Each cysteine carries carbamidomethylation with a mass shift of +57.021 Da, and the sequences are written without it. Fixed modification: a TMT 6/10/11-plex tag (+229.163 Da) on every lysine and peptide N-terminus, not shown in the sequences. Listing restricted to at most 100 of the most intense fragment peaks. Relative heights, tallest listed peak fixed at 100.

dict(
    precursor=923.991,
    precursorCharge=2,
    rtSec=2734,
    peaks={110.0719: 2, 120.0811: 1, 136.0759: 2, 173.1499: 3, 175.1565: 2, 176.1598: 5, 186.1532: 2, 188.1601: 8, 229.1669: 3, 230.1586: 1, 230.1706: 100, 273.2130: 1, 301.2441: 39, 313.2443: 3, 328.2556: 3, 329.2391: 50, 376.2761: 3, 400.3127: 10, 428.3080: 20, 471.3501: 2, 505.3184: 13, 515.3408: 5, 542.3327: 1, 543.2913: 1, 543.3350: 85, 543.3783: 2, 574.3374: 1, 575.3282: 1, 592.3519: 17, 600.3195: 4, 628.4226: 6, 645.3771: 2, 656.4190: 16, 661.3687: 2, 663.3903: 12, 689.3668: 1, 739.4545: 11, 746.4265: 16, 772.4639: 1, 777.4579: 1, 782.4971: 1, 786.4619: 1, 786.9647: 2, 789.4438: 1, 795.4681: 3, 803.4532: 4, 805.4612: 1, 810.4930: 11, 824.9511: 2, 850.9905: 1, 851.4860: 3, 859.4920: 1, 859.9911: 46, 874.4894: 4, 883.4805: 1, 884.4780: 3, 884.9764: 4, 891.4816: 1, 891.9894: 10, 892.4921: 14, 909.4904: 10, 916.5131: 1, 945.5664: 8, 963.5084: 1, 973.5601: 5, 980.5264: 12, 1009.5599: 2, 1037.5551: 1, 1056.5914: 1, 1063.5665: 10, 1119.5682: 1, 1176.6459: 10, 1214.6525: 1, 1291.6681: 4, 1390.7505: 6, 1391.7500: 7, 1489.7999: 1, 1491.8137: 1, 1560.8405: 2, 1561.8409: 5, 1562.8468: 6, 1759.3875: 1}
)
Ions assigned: 505.3184 [y2], 592.3519 [y3], 663.3903 [y4], 329.2391 [b1], 428.3080 [b2], 543.3350 [b3], 656.4190 [b4], 803.4532 [b5], 874.4894 [b6], 1037.5551 [b7], 574.3374 [y3-H2O], 575.3282 [y3-NH3], 645.3771 [y4-H2O], 746.4265 [y5-CH4SO], 909.4904 [y6-CH4SO], 980.5264 [y7-CH4SO], 739.4545 [b5-CH4SO], 810.4930 [b6-CH4SO], 973.5601 [b7-CH4SO], 301.2441 [a1], 400.3127 [a2], 515.3408 [a3], 628.4226 [a4], 1009.5599 [a7], 891.9894 [precursor-CH4SO++], 136.0759 [imm(Y)], 230.1706 [tag ion], 892.4921 [precursor-CH4SO++ isotope]
Peptide call: VVDLM[Oxidation]AYM[Oxidation]ASKE
Assignment confidence: 99%
Modified residues: oxidation on M5 and oxidation on M8
Intensity explained: 71%
Neutral mass: 1845.967 Da
Residues the ladder does not order: K11-E12

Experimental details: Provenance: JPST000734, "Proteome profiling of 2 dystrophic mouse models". Sample from Mus musculus. Sample details: strain: C57BL/6 background; material: tibialis anterior muscle; health: mixed: healthy and Duchenne muscular dystrophy models; time: 80 weeks of age; multiplexed genotypes: wild type, mdx, mdx52 (3 mice each); fraction: IEF fraction 60. Enzymatic digestion was performed using trypsin. Peptides were fragmented with HCD and the spectra were recorded on Q Exactive.